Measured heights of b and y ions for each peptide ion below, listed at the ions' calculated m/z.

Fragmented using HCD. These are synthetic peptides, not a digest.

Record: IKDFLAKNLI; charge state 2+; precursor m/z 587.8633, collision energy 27
```
933.540  100.0 [y8]
522.316  78.1 [b9++]
531.321  75.0 [y9++]
558.361  43.8 [y5]
242.186  37.5 [b2]
132.102  31.2 [y1]
465.774  25.0 [b8++]
487.324  25.0 [y4]
357.213  21.9 [b3]
617.366  21.9 [b5]
671.445  21.9 [y6]
688.403  21.9 [b6]
818.513  21.9 [y7]
930.541  21.9 [b8]
245.186  15.6 [y2]
504.282  15.6 [b4]
816.498  15.6 [b7]
1043.625  15.6 [b9]
359.229  3.1 [y3]
```

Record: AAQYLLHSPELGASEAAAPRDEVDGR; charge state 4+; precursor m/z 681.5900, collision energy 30
```
750.856  100.0 [y15++]
686.826  56.0 [y13++]
232.140  48.0 [y2]
578.789  42.0 [y11++]
818.407  29.0 [y23+++]
643.310  27.0 [y12++]
920.445  26.0 [y18++]
722.345  25.0 [y14++]
807.398  25.0 [y16++]
543.270  20.0 [y10++]
963.961  20.0 [y19++]
271.140  18.0 [b3]
855.428  18.0 [b17++]
143.081  17.0 [b2]
688.663  16.0 [y20+++]
1110.558  16.0 [b10]
726.358  10.0 [y21+++]
472.233  9.0 [y8++]
507.752  9.0 [y9++]
613.966  8.0 [y18+++]
764.052  8.0 [y22+++]
861.093  8.0 [y24+++]
575.278  7.0 [y5]
136.074  6.0 [Y immonium]
434.203  6.0 [b4]
547.287  6.0 [b5]
555.783  6.0 [b10++]
640.835  6.0 [b12++]
884.462  6.0 [b8]
871.919  5.0 [y17++]
1032.491  5.0 [y20++]
797.430  4.0 [b7]
175.119  3.0 [y1]
446.236  3.0 [y4]
612.325  3.0 [b11++]
676.354  3.0 [b13++]
1223.642  3.0 [b11]
347.167  2.0 [y3]
660.372  2.0 [b6]
690.305  2.0 [y6]
850.414  2.0 [b25+++]
1089.033  2.0 [y21++]
1280.663  2.0 [b12]
884.772  1.0 [y25+++]
```

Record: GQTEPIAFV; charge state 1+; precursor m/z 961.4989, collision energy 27
```
546.329  100.0 [y5]
697.352  42.0 [b7]
844.420  27.0 [b8]
626.314  19.0 [b6]
416.178  13.0 [b4]
186.087  6.0 [b2]
287.135  5.0 [b3]
336.192  5.0 [y3]
513.230  4.0 [b5]
675.371  4.0 [y6]
776.419  2.0 [y7]
265.155  1.0 [y2]
```

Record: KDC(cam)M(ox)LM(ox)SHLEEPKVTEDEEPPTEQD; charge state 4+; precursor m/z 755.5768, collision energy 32
```
262.103  100.0 [y2]
778.669  88.6 [b19+++]
811.020  85.7 [b20+++]
1167.500  72.9 [b19++]
686.299  64.3 [y6]
735.655  45.7 [b18+++]
703.791  41.4 [b11++]
692.641  35.7 [b17+++]
518.206  32.9 [b8++]
134.045  25.7 [y1]
639.270  21.4 [b10++]
865.899  17.1 [b14++]
980.944  17.1 [b16++]
752.317  15.7 [b12++]
654.299  14.3 [b16+++]
1102.979  12.9 [b18++]
589.246  11.4 [y5]
916.423  11.4 [b15++]
```

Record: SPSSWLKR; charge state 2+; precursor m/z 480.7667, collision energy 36
```
776.441  100.0 [y6]
689.409  47.0 [y5]
175.119  32.0 [y1]
185.092  26.0 [b2]
602.377  25.0 [y4]
437.251  23.0 [y7++]
416.298  21.0 [y3]
303.214  9.0 [y2]
388.724  7.0 [y6++]
873.494  7.0 [y7]
272.124  6.0 [b3]
345.208  6.0 [y5++]
359.156  1.0 [b4]
393.711  1.0 [b7++]
```

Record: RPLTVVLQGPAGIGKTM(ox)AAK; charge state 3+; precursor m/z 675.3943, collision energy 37
```
666.430  100.0 [b6]
779.514  54.0 [b7]
964.594  53.0 [b9]
567.361  51.0 [b5]
722.387  33.0 [y7]
907.572  31.0 [b8]
892.492  21.0 [y9]
147.113  16.0 [y1]
530.795  13.0 [y11++]
482.801  12.0 [b9++]
537.270  12.0 [y5]
1117.603  12.0 [y12]
963.529  10.0 [y10]
1060.582  10.0 [y11]
218.150  9.0 [y2]
559.305  9.0 [y12++]
333.719  8.0 [b6++]
446.750  8.0 [y9++]
835.471  8.0 [y8]
1189.705  8.0 [b12]
468.293  7.0 [b4]
390.261  6.0 [b7++]
436.222  6.0 [y4]
289.187  4.0 [y3]
482.268  4.0 [y10++]
665.365  4.0 [y6]
454.290  3.0 [b8++]
1132.684  3.0 [b11]
333.186  2.0 [y6++]
361.697  2.0 [y7++]
367.245  2.0 [b3]
566.846  2.0 [b11++]
1302.789  2.0 [b13]
```

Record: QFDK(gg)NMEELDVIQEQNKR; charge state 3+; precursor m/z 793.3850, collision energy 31
```
802.417  100.0 [y6]
915.501  78.0 [y7]
873.428  56.0 [y14++]
674.358  45.0 [y5]
750.886  34.0 [y12++]
816.406  34.0 [y13++]
1129.596  33.0 [y9]
458.254  27.0 [y7++]
1014.569  27.0 [y8]
507.788  22.0 [y8++]
1052.010  21.0 [y16++]
545.315  19.0 [y4]
621.844  15.0 [y10++]
686.365  15.0 [y11++]
175.119  14.0 [y1]
401.712  11.0 [y6++]
565.302  11.0 [y9++]
1242.680  11.0 [y10]
994.497  9.0 [y15++]
417.257  8.0 [y3]
1125.545  7.0 [y17++]
682.793  6.0 [b10++]
1371.723  6.0 [y11]
276.134  5.0 [b2]
303.214  5.0 [y2]
391.161  3.0 [b3]
747.342  3.0 [b5]
1500.765  3.0 [y12]
```

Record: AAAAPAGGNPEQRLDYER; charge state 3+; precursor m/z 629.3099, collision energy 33
```
801.387  100.0 [y14++]
214.119  36.0 [b3]
752.861  27.0 [y13++]
717.342  23.0 [y12++]
143.081  14.0 [b2]
467.225  12.0 [y3]
175.119  8.0 [y1]
872.424  8.0 [y16++]
836.906  7.0 [y15++]
285.156  6.0 [b4]
603.299  5.0 [y9++]
490.251  3.0 [y7++]
688.831  2.0 [y11++]
582.252  1.0 [y4]
660.321  1.0 [y10++]
695.336  1.0 [y5]
```

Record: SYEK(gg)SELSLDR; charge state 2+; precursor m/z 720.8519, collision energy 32
```
819.421  100.0 [y7]
490.262  34.0 [y4]
1061.559  31.0 [y8]
603.346  27.0 [y5]
1190.601  24.0 [y9]
732.389  23.0 [y6]
251.103  20.0 [b2]
175.119  16.0 [y1]
531.283  10.0 [y8++]
290.146  8.0 [y2]
403.230  8.0 [y3]
380.145  5.0 [b3]
595.804  5.0 [y9++]
622.283  5.0 [b4]
677.336  2.0 [y10++]
838.358  2.0 [b6]
709.315  1.0 [b5]
951.442  1.0 [b7]
```

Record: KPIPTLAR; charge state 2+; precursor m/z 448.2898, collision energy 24
```
557.341  100.0 [y5]
767.477  90.0 [y7]
339.239  30.0 [b3]
670.425  24.0 [y6]
384.242  16.0 [y7++]
226.155  11.0 [b2]
279.174  9.0 [y5++]
175.119  4.0 [y1]
335.716  2.0 [y6++]
460.288  2.0 [y4]
721.461  2.0 [b7]
```

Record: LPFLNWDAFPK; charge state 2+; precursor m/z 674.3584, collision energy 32
```
244.166  100.0 [y2]
617.816  87.0 [y10++]
877.420  51.0 [y7]
990.504  51.0 [y8]
1137.573  48.0 [y9]
358.213  38.0 [b3]
211.144  32.0 [b2]
462.271  22.0 [y4]
763.377  19.0 [y6]
391.234  15.0 [y3]
577.298  12.0 [y5]
1234.625  11.0 [y10]
147.113  10.0 [y1]
471.297  6.0 [b4]
886.446  6.0 [b7]
957.483  5.0 [b8]
585.340  4.0 [b5]
1104.551  3.0 [b9]
569.290  2.0 [y9++]
771.419  2.0 [b6]
```

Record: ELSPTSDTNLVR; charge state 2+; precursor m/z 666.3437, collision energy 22
```
501.764  100.0 [y9++]
545.280  59.0 [y10++]
1002.521  43.0 [y9]
1089.553  21.0 [y10]
330.166  13.0 [b3]
804.421  13.0 [y7]
243.134  11.0 [b2]
717.389  7.0 [y6]
175.119  6.0 [y1]
905.469  6.0 [y8]
274.187  5.0 [y2]
602.362  5.0 [y5]
387.271  2.0 [y3]
501.314  2.0 [y4]
1058.500  2.0 [b10]
615.298  1.0 [b6]
```

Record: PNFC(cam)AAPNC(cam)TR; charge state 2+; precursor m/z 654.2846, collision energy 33
```
647.293  100.0 [y5]
212.103  84.0 [b2]
789.367  62.0 [y7]
949.398  57.0 [y8]
1096.466  55.0 [y9]
718.330  54.0 [y6]
359.171  31.0 [b3]
1210.509  20.0 [y10]
519.202  8.0 [b4]
175.119  7.0 [y1]
590.239  5.0 [b5]
661.276  4.0 [b6]
276.167  3.0 [y2]
436.197  3.0 [y3]
550.240  3.0 [y4]
324.150  2.0 [y5++]
475.203  2.0 [y8++]
```